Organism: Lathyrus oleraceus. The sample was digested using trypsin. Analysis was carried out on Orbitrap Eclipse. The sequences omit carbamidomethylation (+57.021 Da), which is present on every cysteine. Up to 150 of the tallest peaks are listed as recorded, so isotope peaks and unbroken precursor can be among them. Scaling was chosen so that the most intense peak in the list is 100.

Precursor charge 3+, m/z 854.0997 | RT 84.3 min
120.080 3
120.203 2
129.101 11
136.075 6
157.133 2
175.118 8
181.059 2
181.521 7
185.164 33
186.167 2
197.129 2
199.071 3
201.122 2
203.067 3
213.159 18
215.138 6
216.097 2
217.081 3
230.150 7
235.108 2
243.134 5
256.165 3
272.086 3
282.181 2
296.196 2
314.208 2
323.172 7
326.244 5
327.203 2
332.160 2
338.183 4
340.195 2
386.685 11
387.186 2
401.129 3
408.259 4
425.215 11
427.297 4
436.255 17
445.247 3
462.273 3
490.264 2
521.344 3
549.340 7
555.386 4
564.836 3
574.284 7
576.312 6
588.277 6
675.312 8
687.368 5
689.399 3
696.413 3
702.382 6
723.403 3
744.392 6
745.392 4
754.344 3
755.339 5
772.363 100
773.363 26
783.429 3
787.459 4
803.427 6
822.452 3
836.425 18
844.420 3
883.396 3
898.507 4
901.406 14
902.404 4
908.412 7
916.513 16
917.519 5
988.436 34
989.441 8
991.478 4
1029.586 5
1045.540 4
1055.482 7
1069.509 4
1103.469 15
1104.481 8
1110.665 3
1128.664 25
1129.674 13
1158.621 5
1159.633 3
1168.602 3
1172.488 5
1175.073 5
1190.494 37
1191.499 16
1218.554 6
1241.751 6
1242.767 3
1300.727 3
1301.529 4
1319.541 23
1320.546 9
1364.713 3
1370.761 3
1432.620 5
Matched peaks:
ion	m/z
y_1+ +R	175.118
y_2+ +Y	338.183
y_3+ +S	425.215
y_4+ +Y	588.277
y_5+ +S	675.312
y_6+ +P	772.363
y_6++	386.685
y_7+ +E	901.406
y_8+ +S	988.436
y_9+ +D	1103.469
y_10+ +S	1190.494
y_11+ +E	1319.541
y_12+ +I	1432.620
b_2+ +IV	213.159
b_3+ +L	326.244
b_4+ +T	427.297
b_5+ +K	555.386
b_10+	1128.664
b_10++	564.836
b_11+ +I	1241.751
y_6-H2O+	754.344
y_6-NH3+	755.339
y_7-H2O+	883.396
y_10-H2O+	1172.488
y_11-H2O+	1301.529
b_10-H2O+	1110.665
a_2+	185.164
int(LT-H2O)	197.129
int(ES-H2O)	199.071
int(SL)	201.122
int(SD)	203.067
int(LT)	215.138
int(ES)	217.081
int(TK)	230.150
int(FS)	235.108
int(LE)	243.134
int(VLT-H2O)	296.196
int(VLT)	314.208
int(TKP)	327.203
int(PFS)	332.160
int(PFSL)	445.247
int(PFSLE)	574.284
int(PFSLEI)	687.368
imm(F)	120.080
imm(Y)	136.075
a_2+ isotope	186.167
y_6++ isotope	387.186
y_6+ isotope	773.363
y_7+ isotope	902.404
y_8+ isotope	989.441
y_9+ isotope	1104.481
b_10+ isotope	1129.674
y_10+ isotope	1191.499
y_11+ isotope	1320.546
Putative peptide: IVLTKPFSLEIESDSEPSYSYR
Assignment confidence: 0.99
Other candidates: none
Chemical formula: C116H178N26O39
Mass error: +1.1 ppm
Intensity explained: 70%
Backbone bonds with an ion: 16 of 21
Protein match: Uncharacterized protein (KIW84_040508, A0A9D5AN37)
Protein positions: 77-98